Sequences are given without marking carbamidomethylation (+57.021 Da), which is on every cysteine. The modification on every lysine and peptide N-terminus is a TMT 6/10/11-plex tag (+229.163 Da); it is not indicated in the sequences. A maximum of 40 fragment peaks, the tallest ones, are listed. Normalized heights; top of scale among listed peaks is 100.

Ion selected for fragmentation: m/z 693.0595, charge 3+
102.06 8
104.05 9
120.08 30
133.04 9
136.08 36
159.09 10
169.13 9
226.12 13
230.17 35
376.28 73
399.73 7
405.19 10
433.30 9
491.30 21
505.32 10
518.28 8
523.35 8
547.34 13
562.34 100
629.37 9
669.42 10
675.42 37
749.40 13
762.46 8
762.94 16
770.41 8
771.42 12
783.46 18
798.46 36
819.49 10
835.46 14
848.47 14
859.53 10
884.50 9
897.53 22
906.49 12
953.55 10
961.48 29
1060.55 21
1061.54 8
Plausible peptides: {"TPAGLQ(deam)VLNDYLADK": "98%"}
Chemical formula: C88[13C]8H155N19[15N]2O29 | Monoisotopic mass: 2076.1509 Da | Precursor mass error: +2.8 ppm | Cleavages seen: 6 of 14 | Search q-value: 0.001 | Measured neutral mass: 2076.157 Da | Stretches of unproven order: T1-Q6, L8-Y11
Matched peaks:
mz,ion
136.08,imm(Y)
226.12,int. PAG
230.17,whole tag
376.28,y1
491.30,y2
562.34,y3
675.42,y4
798.46,b6
897.53,b7

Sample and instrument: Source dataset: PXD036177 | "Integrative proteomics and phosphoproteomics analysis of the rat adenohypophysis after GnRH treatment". The sample analysed here came from Rattus norvegicus. Recorded for this sample: material: adenohypophysis; multiplexed conditions: negative control and GnRH (gonadorelin) treated. Digest: trypsin. Setup: Q Exactive HF, HCD.